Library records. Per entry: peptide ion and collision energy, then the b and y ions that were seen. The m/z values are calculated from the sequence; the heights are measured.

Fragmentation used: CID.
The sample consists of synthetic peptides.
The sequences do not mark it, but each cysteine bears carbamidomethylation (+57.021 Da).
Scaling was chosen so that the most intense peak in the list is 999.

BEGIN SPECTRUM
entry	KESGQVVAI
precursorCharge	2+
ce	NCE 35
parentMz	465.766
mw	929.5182
质荷比,相对强度,归属
132.10,20,y1
203.14,490,y2
258.14,10,b2
302.21,120,y3
315.17,10,b6++
345.18,20,b3
364.70,240,b7++
400.22,669,b8++
401.28,360,y4
402.20,30,b4
530.26,110,b5
586.36,10,y6
629.33,290,b6
673.39,30,y7
728.39,999,b7
799.43,729,b8
END SPECTRUM

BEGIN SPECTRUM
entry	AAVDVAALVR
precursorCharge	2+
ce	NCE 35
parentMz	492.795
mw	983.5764
质荷比,相对强度,归属
143.08,20,b2
175.12,130,y1
242.15,140,b3
274.19,420,y2
314.71,20,y6++
357.18,230,b4
387.27,270,y3
421.76,599,y8++
456.25,649,b5
457.28,180,y9++
458.31,490,y4
527.28,310,b6
529.35,999,y5
598.32,220,b7
628.41,230,y6
711.40,420,b8
743.44,589,y7
810.47,270,b9
842.51,300,y8
END SPECTRUM

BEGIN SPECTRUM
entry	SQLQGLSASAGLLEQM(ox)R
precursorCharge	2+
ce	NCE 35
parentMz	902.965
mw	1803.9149
质荷比,相对强度,归属
322.15,40,y2
329.18,40,b3
450.21,200,y3
457.24,50,b4
514.26,30,b5
579.26,539,y4
627.35,160,b6
674.85,20,y13++
692.34,569,y5
714.38,100,b7
738.88,180,y14++
785.42,170,b8
795.42,360,y15++
805.42,170,y6
859.45,10,y16++
862.45,999,y7
872.45,140,b9
933.48,400,y8
943.48,160,b10
1000.51,70,b11
1020.51,849,y9
1091.55,500,y10
1113.59,220,b12
1178.58,929,y11
1226.67,250,b13
1291.67,110,y12
1348.69,380,y13
1355.72,150,b14
1476.75,70,y14
1483.78,50,b15
1589.83,20,y15
1630.81,50,b16
END SPECTRUM

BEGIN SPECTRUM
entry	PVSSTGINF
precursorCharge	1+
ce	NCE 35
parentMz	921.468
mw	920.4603
质荷比,相对强度,归属
280.13,70,y2
284.16,130,b3
371.19,60,b4
393.21,50,y3
450.23,40,y4
472.24,130,b5
529.26,340,b6
551.28,210,y5
638.31,210,y6
642.35,999,b7
725.35,380,y7
756.39,779,b8
824.41,40,y8
END SPECTRUM

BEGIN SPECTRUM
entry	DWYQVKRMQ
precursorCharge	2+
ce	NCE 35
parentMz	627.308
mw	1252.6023
质荷比,相对强度,归属
278.12,40,y2
302.11,180,b2
395.22,30,y6++
434.22,270,y3
465.18,80,b3
476.76,420,y7++
488.75,60,b7++
554.27,120,b8++
562.31,380,y4
569.79,999,y8++
593.24,80,b4
661.38,280,y5
692.30,100,b5
789.44,260,y6
952.50,130,y7
976.50,100,b7
1107.54,100,b8
END SPECTRUM

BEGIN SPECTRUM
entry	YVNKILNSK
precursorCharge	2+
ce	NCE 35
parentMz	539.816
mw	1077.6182
质荷比,相对强度,归属
234.14,60,y2
263.14,160,b2
348.19,170,y3
377.18,130,b3
408.75,679,y7++
458.28,220,y8++
461.27,420,y4
505.28,170,b4
574.36,559,y5
618.36,210,b5
702.45,270,y6
731.45,190,b6
816.49,999,y7
845.49,110,b7
915.56,60,y8
932.52,70,b8
END SPECTRUM

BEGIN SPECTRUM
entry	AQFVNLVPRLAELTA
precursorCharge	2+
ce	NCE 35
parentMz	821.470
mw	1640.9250
质荷比,相对强度,归属
347.17,30,b3
433.23,10,y4
446.24,30,b4
485.29,10,y9++
504.27,20,y5
513.30,10,b9++
560.28,20,b5
569.84,20,b10++
598.85,20,y11++
605.36,40,b11++
617.35,40,y6
648.39,20,y12++
669.88,290,b12++
673.37,60,b6
721.92,70,y13++
726.42,529,b13++
772.44,180,b7
773.45,110,y7
776.95,999,b14++
785.95,140,y14++
869.49,40,b8
870.50,699,y8
969.57,150,y9
1025.59,20,b9
1082.66,50,y10
1138.67,40,b10
1196.70,100,y11
1209.71,80,b11
1295.77,60,y12
1338.75,50,b12
1442.84,20,y13
1451.84,10,b13
END SPECTRUM

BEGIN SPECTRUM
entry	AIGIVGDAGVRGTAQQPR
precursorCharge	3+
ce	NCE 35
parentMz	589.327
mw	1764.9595
质荷比,相对强度,归属
185.13,50,b2
242.15,60,b3
355.23,150,b4
454.30,130,b5
457.25,20,y8++
505.29,20,b11++
506.79,20,y9++
511.32,10,b6
528.29,60,y4
535.30,40,y10++
570.82,60,y11++
599.33,10,y5
626.35,10,b7
628.33,60,y12++
656.84,589,y13++
697.39,50,b8
706.37,909,y14++
757.40,20,y7
762.92,90,y15++
791.43,999,y16++
853.48,10,b10
END SPECTRUM

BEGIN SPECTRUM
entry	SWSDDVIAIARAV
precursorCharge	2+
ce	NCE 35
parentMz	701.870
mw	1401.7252
质荷比,相对强度,归属
274.12,130,b2
345.22,290,y3
361.15,20,b3
416.26,999,y4
476.18,30,b4
529.35,380,y5
591.20,60,b5
600.38,689,y6
607.81,629,b11++
643.33,609,b12++
658.35,30,y12++
690.27,150,b6
713.47,430,y7
803.36,240,b7
812.54,80,y8
874.39,230,b8
927.56,60,y9
987.48,490,b9
1042.59,60,y10
1058.52,190,b10
1129.62,280,y11
1214.62,190,b11
1285.65,20,b12
END SPECTRUM

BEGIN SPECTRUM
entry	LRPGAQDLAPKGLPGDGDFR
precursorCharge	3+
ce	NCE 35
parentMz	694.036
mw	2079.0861
质荷比,相对强度,归属
270.19,50,b2
305.14,20,y5++
322.19,490,y2
382.17,30,y7++
424.27,10,b4
426.24,40,b8++
461.76,50,b9++
467.22,30,y9++
494.24,140,y4
495.30,40,b5
510.29,10,b10++
531.27,30,y10++
574.33,30,b11++
579.80,410,y11++
602.84,80,b12++
609.26,60,y5
615.32,90,y12++
623.36,50,b6
659.39,240,b13++
666.28,330,y6
671.86,559,y13++
707.91,10,b14++
729.37,20,y14++
736.42,10,b15++
738.39,400,b7
763.34,450,y7
793.94,260,b16++
822.45,20,b17++
828.92,20,y16++
851.47,60,b8
857.43,20,y17++
876.42,70,y8
879.96,999,b18++
905.96,160,y18++
922.51,579,b9
933.44,260,y9
953.49,20,b19++
1061.54,20,y10
1147.66,30,b11
1158.59,70,y11
1317.76,50,b13
END SPECTRUM

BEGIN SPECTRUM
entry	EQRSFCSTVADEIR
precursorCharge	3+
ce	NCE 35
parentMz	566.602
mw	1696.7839
质荷比,相对强度,归属
175.12,10,y1
288.20,50,y2
302.16,20,y5++
324.66,30,b5++
351.69,80,y6++
402.22,30,y7++
404.67,40,b6++
414.21,10,b3
417.25,40,y3
445.73,30,y8++
448.19,30,b7++
498.71,90,b8++
501.24,10,b4
525.75,100,y9++
532.27,290,y4
548.25,519,b9++
583.77,30,b10++
603.31,999,y5
641.28,30,b11++
642.80,10,y11++
648.31,20,b5
702.38,300,y6
705.80,40,b12++
720.85,40,y12++
762.34,20,b13++
803.43,60,y7
808.34,20,b6
890.46,60,y8
895.37,10,b7
996.42,20,b8
END SPECTRUM